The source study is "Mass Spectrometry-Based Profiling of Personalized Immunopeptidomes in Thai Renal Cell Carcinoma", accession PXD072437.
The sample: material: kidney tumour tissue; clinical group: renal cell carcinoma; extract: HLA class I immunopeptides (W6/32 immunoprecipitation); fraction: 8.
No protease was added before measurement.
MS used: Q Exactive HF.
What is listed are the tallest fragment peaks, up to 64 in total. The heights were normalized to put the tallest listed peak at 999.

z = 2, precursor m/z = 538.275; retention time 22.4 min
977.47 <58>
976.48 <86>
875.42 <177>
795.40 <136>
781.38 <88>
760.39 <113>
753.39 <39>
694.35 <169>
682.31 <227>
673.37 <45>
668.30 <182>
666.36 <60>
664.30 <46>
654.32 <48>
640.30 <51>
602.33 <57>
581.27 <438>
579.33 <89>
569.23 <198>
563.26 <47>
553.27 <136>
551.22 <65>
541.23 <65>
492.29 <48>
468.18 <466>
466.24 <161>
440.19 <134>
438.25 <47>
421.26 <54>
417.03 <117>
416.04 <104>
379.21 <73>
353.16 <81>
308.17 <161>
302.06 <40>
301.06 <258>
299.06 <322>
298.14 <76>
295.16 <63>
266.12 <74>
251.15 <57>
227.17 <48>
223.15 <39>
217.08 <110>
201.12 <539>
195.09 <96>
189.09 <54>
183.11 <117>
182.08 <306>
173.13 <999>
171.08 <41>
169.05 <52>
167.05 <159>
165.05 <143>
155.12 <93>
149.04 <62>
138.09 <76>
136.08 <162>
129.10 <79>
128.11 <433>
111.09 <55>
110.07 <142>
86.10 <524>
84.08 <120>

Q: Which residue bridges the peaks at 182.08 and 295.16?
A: The residue mass of leucine or isoleucine (L/I) is 113.08, which matches the gap of 113.08.

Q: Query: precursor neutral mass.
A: 1074.535 Da, the result of (m/z minus 1.00728) times 2.

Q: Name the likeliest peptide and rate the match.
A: QHIISSDLY (prob. 0.99)

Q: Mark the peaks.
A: imm. L/I (86.10); y1 (182.08); imm. Y (136.08); imm. H (110.07); b5 (579.33); b7 (781.38); b2 (266.12); b3 (379.21); y2 (295.16); b6 (666.36); b4 (492.29); a7 (753.39)